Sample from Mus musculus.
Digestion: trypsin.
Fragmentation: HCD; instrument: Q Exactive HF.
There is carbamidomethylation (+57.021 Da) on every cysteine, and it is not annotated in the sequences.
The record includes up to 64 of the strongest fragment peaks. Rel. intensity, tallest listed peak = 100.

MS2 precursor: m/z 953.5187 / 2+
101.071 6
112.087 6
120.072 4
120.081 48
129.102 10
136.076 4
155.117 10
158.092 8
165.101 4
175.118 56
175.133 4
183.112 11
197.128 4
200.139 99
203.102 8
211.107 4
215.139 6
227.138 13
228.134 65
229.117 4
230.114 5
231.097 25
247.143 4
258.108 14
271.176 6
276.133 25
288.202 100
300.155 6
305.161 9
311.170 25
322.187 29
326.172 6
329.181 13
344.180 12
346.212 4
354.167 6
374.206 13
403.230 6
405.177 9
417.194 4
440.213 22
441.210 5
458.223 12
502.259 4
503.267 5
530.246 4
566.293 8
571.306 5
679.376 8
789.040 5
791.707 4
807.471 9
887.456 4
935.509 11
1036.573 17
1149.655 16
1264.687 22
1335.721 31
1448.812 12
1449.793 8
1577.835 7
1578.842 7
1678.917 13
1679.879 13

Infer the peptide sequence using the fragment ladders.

A precursor at m/z 953.5187 with charge 2+ means a neutral mass of 1905.023 Da.

From a start of water plus a proton (19.018), the y ions read from the C-terminal end:
y1 175.118: +156.100 = R
y2 288.202: +113.084 = L/I
y3 403.230: +115.028 = D
y4 566.293: +163.063 = Y
y5 679.376: +113.083 = L/I
y6 807.471: +128.095 = K
y8 1036.573: +229.102 = a gap (could be Q + T, in either order)
y9 1149.655: +113.082 = L/I
y10 1264.687: +115.032 = D
y11 1335.721: +71.034 = A
y12 1448.812: +113.091 = L/I
y13 1577.835: +129.023 = E
How far from the last y ion to MH+? 328.20 = a gap (residues unknown)

b ladder, starting at 1.007 for a proton, read from the N-terminus:
b2 228.134: +227.127 = a gap (could be A + R, or L/I + N, or Q + V, in either order)
b3 329.181: +101.047 = T
b4 458.223: +129.042 = E
b5 571.306: +113.083 = L/I

So far the sequence reads [gap 227.127]TELADL[gap 229.102]KLYDLR, with masses in place of the unread parts. Any L could be I.

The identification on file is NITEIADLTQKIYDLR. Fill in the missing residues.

NI weighs 227.127, for the gap of 227.127.
TQ weighs 229.106, for the gap of 229.102.
Whole peptide: calculated 1905.021 Da, measured 1905.023.

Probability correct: 0.99
Annotated peaks: 101.071 (imm. Q); 112.087 (imm. R-NH3); 136.076 (imm. Y); 158.092 (y1-NH3); 175.118 (y1); 197.128 (internal IT-H2O); 200.139 (a2); 203.102 (internal TE-CO); 211.107 (b2-NH3); 215.139 (internal IT); 228.134 (b2); 229.117 (internal DL); 230.114 (internal TQ); 231.097 (internal TE); 271.176 (y2-NH3); 288.202 (y2); 300.155 (internal IAD); 311.170 (b3-H2O); 326.172 (internal ITE-H2O); 329.181 (b3); 344.180 (internal ITE); 403.230 (y3); 440.213 (b4-H2O); 458.223 (b4); 566.293 (y4); 571.306 (b5); 679.376 (y5); 807.471 (y6); 1036.573 (y8); 1149.655 (y9); 1264.687 (y10); 1335.721 (y11); 1448.812 (y12); 1577.835 (y13); 1578.842 (y13 isotope)